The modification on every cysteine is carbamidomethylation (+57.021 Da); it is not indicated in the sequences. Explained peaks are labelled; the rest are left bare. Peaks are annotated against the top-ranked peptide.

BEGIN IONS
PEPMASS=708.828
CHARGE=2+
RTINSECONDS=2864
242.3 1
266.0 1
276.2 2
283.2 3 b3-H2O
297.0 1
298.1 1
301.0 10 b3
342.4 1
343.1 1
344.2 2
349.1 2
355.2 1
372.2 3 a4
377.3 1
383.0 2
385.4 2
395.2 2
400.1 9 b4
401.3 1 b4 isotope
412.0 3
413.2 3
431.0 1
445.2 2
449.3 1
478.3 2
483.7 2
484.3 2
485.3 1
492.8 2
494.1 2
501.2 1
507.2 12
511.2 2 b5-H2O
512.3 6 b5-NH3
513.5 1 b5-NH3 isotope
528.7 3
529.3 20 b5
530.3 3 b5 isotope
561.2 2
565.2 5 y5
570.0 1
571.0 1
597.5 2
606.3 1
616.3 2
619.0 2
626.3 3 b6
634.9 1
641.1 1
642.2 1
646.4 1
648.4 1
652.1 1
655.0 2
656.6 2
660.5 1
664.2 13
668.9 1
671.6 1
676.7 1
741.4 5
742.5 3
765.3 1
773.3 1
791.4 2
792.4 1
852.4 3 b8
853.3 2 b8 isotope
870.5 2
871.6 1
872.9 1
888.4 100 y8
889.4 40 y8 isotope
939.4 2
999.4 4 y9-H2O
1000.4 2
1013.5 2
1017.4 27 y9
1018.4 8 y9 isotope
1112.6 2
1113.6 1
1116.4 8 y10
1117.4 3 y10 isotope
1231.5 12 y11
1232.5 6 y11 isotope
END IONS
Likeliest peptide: NADVEPPESTTKE (very strong)
Mods: none; Calculated monoisotopic mass: 1415.6416 Da; Explained intensity: 70%; Cleavages seen: 6 of 12; Species: Schizosaccharomyces pombe; Neutral mass: 1415.641 Da; Stretches of unproven order: N1-A2, P7-E8, S9-E13

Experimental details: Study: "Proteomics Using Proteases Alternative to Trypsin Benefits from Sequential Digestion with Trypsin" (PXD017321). The specimen is from Schizosaccharomyces pombe OY26. Experimental condition: strain: oy26; material: whole cell lysate; extract: in-gel digest with GluC. The proteins underwent Glu-C digestion. Instrument and fragmentation method: LTQ Orbitrap Elite, CID. Fragment masses are of low resolution, good to about 0.5 m/z.